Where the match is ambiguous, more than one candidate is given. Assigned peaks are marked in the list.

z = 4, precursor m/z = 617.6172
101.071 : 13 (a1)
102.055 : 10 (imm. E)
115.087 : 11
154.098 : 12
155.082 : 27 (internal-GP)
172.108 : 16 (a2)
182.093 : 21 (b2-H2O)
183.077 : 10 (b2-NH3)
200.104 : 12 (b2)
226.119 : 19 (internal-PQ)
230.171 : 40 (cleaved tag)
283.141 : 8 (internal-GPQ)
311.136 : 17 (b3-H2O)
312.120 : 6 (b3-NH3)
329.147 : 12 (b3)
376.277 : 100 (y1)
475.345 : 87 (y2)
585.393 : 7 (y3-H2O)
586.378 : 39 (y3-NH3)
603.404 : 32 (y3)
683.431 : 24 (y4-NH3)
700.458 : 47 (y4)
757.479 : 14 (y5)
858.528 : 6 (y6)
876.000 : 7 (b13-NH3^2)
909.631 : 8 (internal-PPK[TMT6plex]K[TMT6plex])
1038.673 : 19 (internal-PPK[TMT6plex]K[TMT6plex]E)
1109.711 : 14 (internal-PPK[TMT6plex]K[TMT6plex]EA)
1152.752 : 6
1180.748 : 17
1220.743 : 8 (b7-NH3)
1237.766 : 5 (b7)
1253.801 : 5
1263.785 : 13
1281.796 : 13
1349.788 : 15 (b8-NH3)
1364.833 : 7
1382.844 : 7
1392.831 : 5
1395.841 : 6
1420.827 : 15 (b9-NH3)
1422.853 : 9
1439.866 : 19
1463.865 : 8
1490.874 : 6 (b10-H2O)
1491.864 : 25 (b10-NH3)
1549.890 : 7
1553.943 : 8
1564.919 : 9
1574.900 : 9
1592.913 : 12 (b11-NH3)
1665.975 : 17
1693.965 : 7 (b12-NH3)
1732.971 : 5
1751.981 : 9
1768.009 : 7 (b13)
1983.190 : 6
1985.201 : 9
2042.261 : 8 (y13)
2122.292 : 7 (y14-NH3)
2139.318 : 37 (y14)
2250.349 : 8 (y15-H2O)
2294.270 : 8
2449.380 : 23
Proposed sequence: QAEPPK[TMT6plex]K[TMT6plex]EAATTGPQVK[TMT6plex] (very high)
PTMs: a TMT 6/10/11-plex tag on K6, a TMT 6/10/11-plex tag on K7 and a TMT 6/10/11-plex tag on K17 | Cleavages seen: 10 of 16 | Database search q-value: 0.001 | Protein's organism: Homo sapiens | Residues the ladder does not order: Q1-A2, P5-K7, E8-T11

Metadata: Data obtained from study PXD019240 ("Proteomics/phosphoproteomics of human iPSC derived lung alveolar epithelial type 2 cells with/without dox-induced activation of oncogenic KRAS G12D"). The sample material stems from Homo sapiens. Sample details: strain: iPSC line with NKX2-1 GFP and SFTPC tdTomato reporters; material: iPSC-derived alveolar epithelial type 2 cells; genotype: doxycycline-inducible KRAS G12D in AAVS1; extract: whole proteome; tmt mix: doxycycline vs vehicle. Peptides were generated by digestion with trypsin. Recorded on Q Exactive HF-X. Fragments with a clear isotope pattern were recalculated as singly charged ions.